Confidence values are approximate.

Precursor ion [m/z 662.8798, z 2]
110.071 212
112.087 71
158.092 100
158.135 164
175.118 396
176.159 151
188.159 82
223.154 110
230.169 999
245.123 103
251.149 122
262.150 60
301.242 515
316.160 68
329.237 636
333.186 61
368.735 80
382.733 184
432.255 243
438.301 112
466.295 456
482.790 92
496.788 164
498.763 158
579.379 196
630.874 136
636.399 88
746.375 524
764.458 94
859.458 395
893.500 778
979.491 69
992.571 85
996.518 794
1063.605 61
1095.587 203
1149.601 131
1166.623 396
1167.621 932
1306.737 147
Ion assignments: 175.118: y1, 262.150: y2, 333.186: y3, 432.255: y4, 746.375: y7, 859.458: y8, 996.518: y9, 498.763: y9++, 329.237: b1, 466.295: b2, 579.379: b3, 636.399: b4, 764.458: b5, 382.733: b5++, 893.500: b6, 992.571: b7, 496.788: b7++, 1063.605: b8, 158.092: y1-NH3, 245.123: y2-NH3, 316.160: y3-NH3, 979.491: y9-NH3, 301.242: a1, 438.301: a2, 223.154: internal HL-CO, 251.149: internal HL, 110.071: immonium H, 112.087: immonium R-NH3, 230.169: cleaved tag
Sequences that fit:
- [+229.1629]-VHLGQEVASR	firm, 99%
Calculated monoisotopic mass: 1323.7462 Da; Mass error: -0.9 ppm; Intensity explained: 76%; Cleavages seen: 9 of 9; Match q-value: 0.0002; Species: Nematostella vectensis

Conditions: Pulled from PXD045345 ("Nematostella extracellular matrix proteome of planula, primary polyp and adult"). The sample is from Nematostella vectensis. Experimental condition: material: decellularized mesoglea (extracellular matrix). Peptides were generated by digestion with trypsin. The experiment used Q Exactive as its mass spectrometer.